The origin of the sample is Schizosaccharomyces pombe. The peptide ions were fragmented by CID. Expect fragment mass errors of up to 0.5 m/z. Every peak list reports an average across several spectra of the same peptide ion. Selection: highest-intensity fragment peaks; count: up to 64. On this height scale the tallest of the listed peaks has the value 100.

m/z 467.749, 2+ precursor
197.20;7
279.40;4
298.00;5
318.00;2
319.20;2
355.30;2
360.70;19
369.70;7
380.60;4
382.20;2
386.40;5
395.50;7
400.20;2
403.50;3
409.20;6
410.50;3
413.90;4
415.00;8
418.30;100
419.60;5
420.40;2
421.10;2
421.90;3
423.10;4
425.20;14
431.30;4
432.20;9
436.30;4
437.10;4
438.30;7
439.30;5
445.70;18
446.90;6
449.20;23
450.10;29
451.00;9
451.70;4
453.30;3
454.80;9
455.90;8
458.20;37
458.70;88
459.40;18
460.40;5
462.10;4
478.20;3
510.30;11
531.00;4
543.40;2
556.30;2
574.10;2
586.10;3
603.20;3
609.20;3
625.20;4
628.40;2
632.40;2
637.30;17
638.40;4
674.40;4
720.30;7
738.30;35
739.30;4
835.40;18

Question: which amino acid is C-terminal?
K (lysine).

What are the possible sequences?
{"VPIETTM[Oxidation]K": 0.98}

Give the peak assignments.
| m/z | ion |
|---|---|
| 197.20 | b2 |
| 360.70 | y6-H2O²⁺ |
| 418.30 | y7²⁺ |
| 458.70 | prec-H2O²⁺ |
| 478.20 | y4-H2O |
| 720.30 | y6-H2O |
| 738.30 | y6 |
| 739.30 | y6 M+1 |
| 835.40 | y7 |

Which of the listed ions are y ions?
y6 and y7.

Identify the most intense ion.
The peak at m/z 418.30 is y7²⁺: the last 7 residues (PIETTMK), charge 2+.

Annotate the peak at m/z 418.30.
m/z 418.30 is y7²⁺: the last 7 residues (PIETTMK), charge 2+.

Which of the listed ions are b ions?
b2.